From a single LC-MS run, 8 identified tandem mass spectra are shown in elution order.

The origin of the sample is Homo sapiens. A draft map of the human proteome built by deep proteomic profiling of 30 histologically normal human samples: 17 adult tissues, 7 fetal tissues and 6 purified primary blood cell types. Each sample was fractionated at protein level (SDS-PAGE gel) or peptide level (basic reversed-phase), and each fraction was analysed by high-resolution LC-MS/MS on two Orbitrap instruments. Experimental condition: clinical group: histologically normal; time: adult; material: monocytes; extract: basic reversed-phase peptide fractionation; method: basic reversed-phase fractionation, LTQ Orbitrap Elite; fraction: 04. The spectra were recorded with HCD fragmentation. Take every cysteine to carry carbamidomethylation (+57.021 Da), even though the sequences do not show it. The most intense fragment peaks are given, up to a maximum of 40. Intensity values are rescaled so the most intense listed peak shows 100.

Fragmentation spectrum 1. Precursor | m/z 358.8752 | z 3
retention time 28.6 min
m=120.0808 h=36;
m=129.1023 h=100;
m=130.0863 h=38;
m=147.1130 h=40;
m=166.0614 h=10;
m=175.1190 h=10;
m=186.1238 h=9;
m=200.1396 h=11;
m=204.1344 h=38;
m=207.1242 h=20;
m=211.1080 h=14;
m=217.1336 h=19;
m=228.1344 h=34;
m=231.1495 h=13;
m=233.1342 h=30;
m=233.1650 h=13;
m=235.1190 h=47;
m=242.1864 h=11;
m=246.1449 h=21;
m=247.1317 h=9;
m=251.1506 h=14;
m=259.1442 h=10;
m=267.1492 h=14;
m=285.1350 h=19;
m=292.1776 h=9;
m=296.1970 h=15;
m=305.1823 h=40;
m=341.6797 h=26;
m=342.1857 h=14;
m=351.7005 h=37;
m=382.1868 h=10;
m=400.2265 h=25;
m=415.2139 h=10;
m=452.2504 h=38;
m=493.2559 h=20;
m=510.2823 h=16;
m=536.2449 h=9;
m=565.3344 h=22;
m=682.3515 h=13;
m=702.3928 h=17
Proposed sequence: KFPHLFTGK, 99%
PTMs: none
Matched intensity: 65%
Assignments: imm F = 120.0808 | y1-H2O = 129.1023 | y1-NH3 = 130.0863 | y1 = 147.1130 | y2-H2O = 186.1238 | y2 = 204.1344 | int PH-CO = 207.1242 | int PH = 235.1190 | b4-NH3^2 = 247.1317 | int HL = 251.1506 | b2-NH3 = 259.1442 | y3 = 305.1823 | y6^2 = 351.7005 | int FPH = 382.1868 | y7^2 = 400.2265 | y4 = 452.2504 | b4-NH3 = 493.2559 | b4 = 510.2823 | y5 = 565.3344 | y6 = 702.3928

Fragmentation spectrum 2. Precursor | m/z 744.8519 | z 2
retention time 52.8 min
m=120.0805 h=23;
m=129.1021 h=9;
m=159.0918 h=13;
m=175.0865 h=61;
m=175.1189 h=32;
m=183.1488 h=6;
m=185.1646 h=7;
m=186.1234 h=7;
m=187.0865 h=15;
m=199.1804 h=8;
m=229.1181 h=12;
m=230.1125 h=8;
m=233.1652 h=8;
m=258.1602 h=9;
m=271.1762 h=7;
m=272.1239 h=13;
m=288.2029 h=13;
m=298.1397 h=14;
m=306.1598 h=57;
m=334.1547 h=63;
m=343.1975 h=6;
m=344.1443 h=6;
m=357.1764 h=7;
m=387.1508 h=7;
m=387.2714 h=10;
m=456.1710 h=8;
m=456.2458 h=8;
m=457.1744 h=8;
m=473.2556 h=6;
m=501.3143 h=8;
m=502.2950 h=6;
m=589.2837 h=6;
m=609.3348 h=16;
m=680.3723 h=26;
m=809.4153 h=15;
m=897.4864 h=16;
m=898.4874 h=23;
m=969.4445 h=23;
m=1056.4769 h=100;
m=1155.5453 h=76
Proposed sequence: FWVSCEAGTYIR, 99%
PTMs: only the fixed ones
Matched intensity: 62%
Assignments: imm F = 120.0805 | imm W = 159.0918 | y1 = 175.1189 | int AGT = 230.1125 | y2-NH3 = 271.1762 | y2 = 288.2029 | a2 = 306.1598 | b2 = 334.1547 | y5 = 609.3348 | y6 = 680.3723 | y7 = 809.4153 | y8 = 969.4445 | y9 = 1056.4769 | y10 = 1155.5453

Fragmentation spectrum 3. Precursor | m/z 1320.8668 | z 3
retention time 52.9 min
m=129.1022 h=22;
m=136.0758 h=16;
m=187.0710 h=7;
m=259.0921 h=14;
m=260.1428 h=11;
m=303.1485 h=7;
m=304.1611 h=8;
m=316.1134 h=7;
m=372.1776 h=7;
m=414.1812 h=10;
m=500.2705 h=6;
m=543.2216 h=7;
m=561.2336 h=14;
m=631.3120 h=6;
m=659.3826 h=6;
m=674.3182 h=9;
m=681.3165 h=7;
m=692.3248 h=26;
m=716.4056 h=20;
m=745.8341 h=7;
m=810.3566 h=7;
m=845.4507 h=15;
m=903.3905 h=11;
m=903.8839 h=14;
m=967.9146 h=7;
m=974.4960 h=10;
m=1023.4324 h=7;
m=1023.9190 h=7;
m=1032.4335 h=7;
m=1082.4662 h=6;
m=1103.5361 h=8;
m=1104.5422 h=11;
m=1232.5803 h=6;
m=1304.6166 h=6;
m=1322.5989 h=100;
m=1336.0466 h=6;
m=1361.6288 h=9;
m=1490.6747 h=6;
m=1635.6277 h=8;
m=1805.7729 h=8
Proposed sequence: [Carbamyl]-MKEEIQDEEDDDDYVEEGEEEEEEEEGGLRGEK, 99%
PTMs: carbamylation on the N-terminus
Matched intensity: 63%
Assignments: y1-H2O = 129.1022 | imm Y = 136.0758 | int EG = 187.0710 | int EE = 259.0921 | b2 = 303.1485 | int EEG = 316.1134 | int EEI = 372.1776 | b3-H2O = 414.1812 | int KEEI = 500.2705 | b4-H2O = 543.2216 | b4 = 561.2336 | y6 = 659.3826 | b5 = 674.3182 | y12^2 = 681.3165 | y7 = 716.4056 | y13^2 = 745.8341 | y14^2 = 810.3566 | y8 = 845.4507 | y16^2 = 903.3905 | y17^2 = 967.9146 | y9 = 974.4960 | y18-H2O^2 = 1023.4324 | y18-NH3^2 = 1023.9190 | y18^2 = 1032.4335 | y10 = 1103.5361 | y10 13C = 1104.5422 | y11 = 1232.5803 | y23^2 = 1336.0466 | y12 = 1361.6288 | y13 = 1490.6747 | b13 = 1635.6277 | y16 = 1805.7729

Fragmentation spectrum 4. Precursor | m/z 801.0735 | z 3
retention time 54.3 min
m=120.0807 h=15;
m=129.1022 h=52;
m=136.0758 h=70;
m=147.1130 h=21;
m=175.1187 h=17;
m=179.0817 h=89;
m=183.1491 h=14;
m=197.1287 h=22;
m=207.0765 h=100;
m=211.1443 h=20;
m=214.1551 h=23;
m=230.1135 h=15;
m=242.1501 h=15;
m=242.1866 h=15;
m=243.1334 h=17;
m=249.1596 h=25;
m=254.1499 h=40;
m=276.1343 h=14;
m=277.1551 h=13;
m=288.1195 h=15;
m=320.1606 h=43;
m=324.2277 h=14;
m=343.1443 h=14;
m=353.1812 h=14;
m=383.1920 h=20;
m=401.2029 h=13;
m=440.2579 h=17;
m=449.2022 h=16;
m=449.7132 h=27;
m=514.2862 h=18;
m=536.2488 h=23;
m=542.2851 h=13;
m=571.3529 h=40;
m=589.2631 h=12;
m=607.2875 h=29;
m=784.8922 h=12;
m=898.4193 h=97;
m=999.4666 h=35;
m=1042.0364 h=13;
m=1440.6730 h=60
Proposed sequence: [Carbamyl]-YLEGTLLKPNMVTPGHACTQK, 99%
PTMs: carbamylation on the N-terminus
Matched intensity: 68%
Assignments: y1-H2O = 129.1022 | imm Y = 136.0758 | y1 = 147.1130 | a1 = 179.0817 | b1 = 207.0765 | int TQ = 230.1135 | int LK = 242.1866 | int LE = 243.1334 | int EGT = 288.1195 | b2 = 320.1606 | int PNM = 343.1443 | int LEGT = 401.2029 | b3 = 449.2022 | y8^2 = 449.7132 | y4 = 536.2488 | b5-H2O = 589.2631 | y5 = 607.2875 | y14^2 = 784.8922 | y8 = 898.4193 | y9 = 999.4666 | y13 = 1440.6730

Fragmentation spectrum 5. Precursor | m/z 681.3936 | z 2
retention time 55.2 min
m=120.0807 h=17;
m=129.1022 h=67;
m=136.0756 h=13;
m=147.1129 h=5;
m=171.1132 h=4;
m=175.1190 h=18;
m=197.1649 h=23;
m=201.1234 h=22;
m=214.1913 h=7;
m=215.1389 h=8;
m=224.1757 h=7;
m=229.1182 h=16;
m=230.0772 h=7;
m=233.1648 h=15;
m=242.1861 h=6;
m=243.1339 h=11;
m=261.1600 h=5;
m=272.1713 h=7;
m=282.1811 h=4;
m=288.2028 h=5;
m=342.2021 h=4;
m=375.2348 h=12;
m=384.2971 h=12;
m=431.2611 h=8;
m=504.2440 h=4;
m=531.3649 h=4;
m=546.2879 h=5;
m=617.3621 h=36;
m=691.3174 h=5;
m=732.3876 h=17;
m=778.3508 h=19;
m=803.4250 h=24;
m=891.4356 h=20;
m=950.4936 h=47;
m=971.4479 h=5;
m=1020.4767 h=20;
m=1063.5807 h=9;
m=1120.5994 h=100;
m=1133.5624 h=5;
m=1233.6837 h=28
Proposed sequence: KIGLFADIELSR, 99%
PTMs: none
Matched intensity: 63%
Assignments: imm F = 120.0807 | int IG = 171.1132 | y1 = 175.1190 | int LS = 201.1234 | a2 = 214.1913 | int IE-CO = 215.1389 | b2-H2O = 224.1757 | int DI = 229.1182 | int LF-CO = 233.1648 | b2 = 242.1861 | int IE = 243.1339 | int LF = 261.1600 | b3-NH3 = 282.1811 | y3 = 375.2348 | y5 = 617.3621 | y6 = 732.3876 | y7 = 803.4250 | y8 = 950.4936 | y9 = 1063.5807 | y10 = 1120.5994 | y11 = 1233.6837

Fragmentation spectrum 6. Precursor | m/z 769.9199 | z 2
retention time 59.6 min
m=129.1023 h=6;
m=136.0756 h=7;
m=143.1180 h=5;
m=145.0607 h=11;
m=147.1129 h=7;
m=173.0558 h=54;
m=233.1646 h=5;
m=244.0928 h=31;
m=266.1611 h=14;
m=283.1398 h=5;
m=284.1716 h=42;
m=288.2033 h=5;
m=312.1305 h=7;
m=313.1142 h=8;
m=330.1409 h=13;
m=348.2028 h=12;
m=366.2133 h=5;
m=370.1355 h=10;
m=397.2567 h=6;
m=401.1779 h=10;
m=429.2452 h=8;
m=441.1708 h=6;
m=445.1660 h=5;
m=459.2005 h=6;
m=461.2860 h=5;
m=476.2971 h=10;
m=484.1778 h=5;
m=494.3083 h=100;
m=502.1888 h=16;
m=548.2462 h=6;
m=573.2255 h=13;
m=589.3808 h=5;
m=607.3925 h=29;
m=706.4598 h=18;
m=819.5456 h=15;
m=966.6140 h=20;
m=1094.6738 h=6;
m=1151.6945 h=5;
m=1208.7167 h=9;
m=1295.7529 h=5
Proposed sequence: [Carbamyl]-EASGGGAFLVLPLHK, 99%
PTMs: carbamylation on the N-terminus
Matched intensity: 83%
Assignments: y1-H2O = 129.1023 | a1 = 145.0607 | y1 = 147.1129 | b1 = 173.0558 | b2 = 244.0928 | y2-H2O = 266.1611 | y2 = 284.1716 | b3-H2O = 313.1142 | int PLH = 348.2028 | b4-H2O = 370.1355 | y3 = 397.2567 | b5 = 445.1660 | int LPLH = 461.2860 | y4-H2O = 476.2971 | b6-H2O = 484.1778 | y4 = 494.3083 | b6 = 502.1888 | b7 = 573.2255 | y5 = 607.3925 | y6 = 706.4598 | y7 = 819.5456 | y8 = 966.6140 | y10 = 1094.6738 | y11 = 1151.6945 | y12 = 1208.7167 | y13 = 1295.7529

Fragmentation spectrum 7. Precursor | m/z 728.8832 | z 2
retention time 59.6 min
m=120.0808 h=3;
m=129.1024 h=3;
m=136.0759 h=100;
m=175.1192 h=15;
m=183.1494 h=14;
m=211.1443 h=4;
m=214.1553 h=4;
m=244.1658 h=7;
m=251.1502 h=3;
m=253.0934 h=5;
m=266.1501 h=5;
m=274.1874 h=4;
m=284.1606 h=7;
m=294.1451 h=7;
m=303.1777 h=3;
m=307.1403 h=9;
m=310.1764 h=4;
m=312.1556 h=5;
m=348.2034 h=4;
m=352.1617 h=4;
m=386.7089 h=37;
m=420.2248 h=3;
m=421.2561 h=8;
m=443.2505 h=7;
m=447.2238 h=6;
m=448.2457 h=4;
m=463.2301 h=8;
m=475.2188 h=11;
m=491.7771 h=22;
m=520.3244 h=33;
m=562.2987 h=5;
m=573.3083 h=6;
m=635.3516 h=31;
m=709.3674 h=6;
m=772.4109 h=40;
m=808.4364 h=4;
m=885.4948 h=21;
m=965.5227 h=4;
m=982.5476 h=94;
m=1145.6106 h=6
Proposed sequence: [Gln->pyro-Glu]-QSIYPLHDVFVR, 99%
PTMs: cyclisation to pyroglutamate on the N-terminus
Matched intensity: 92%
Assignments: imm F = 120.0808 | imm Y = 136.0759 | y1 = 175.1192 | int PL-CO = 183.1494 | int PL = 211.1443 | int LH = 251.1502 | int HD = 253.0934 | y2 = 274.1874 | a3 = 284.1606 | b3-H2O = 294.1451 | b3 = 312.1556 | int PLH = 348.2034 | int HDV = 352.1617 | y6^2 = 386.7089 | y3 = 421.2561 | y7^2 = 443.2505 | a4 = 447.2238 | int PLHD = 463.2301 | b4 = 475.2188 | y8^2 = 491.7771 | y4 = 520.3244 | int PLHDV = 562.2987 | y9^2 = 573.3083 | y5 = 635.3516 | int PLHDVF = 709.3674 | y6 = 772.4109 | y7 = 885.4948 | y8-NH3 = 965.5227 | y8 = 982.5476 | y9 = 1145.6106

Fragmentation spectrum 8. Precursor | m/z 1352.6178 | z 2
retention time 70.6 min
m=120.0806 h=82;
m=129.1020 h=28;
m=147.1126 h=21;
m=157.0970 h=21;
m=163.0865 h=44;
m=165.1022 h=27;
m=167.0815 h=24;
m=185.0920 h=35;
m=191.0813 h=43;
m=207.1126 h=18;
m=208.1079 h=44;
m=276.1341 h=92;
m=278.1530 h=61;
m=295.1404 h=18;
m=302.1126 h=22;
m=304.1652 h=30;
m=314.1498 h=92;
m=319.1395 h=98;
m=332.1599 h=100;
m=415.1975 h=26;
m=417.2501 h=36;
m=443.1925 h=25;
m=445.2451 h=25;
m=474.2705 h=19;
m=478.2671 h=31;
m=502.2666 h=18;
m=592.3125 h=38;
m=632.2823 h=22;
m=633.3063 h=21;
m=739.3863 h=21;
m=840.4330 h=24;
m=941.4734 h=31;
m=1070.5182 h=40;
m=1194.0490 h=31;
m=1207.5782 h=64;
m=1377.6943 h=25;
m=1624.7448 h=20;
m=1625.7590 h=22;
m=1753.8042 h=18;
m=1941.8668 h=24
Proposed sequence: [Carbamyl]-FQPSFLGMESCGIHETTFNSIMK, 99%
PTMs: carbamylation on the N-terminus
Matched intensity: 74%
Assignments: imm F = 120.0806 | y1-H2O = 129.1020 | y1 = 147.1126 | int PS-CO = 157.0970 | a1 = 163.0865 | int PS-H2O = 167.0815 | int PS = 185.0920 | b1 = 191.0813 | y2 = 278.1530 | b2-NH3 = 302.1126 | int PSF-H2O = 314.1498 | b2 = 319.1395 | int PSF = 332.1599 | int PSFL = 445.2451 | y4 = 478.2671 | int PSFLG = 502.2666 | y5 = 592.3125 | b5-H2O = 632.2823 | int PSFLGM = 633.3063 | y6 = 739.3863 | y7 = 840.4330 | y8 = 941.4734 | y9 = 1070.5182 | y10 = 1207.5782 | y12 = 1377.6943 | y14 = 1624.7448 | y14 13C = 1625.7590 | y17 = 1941.8668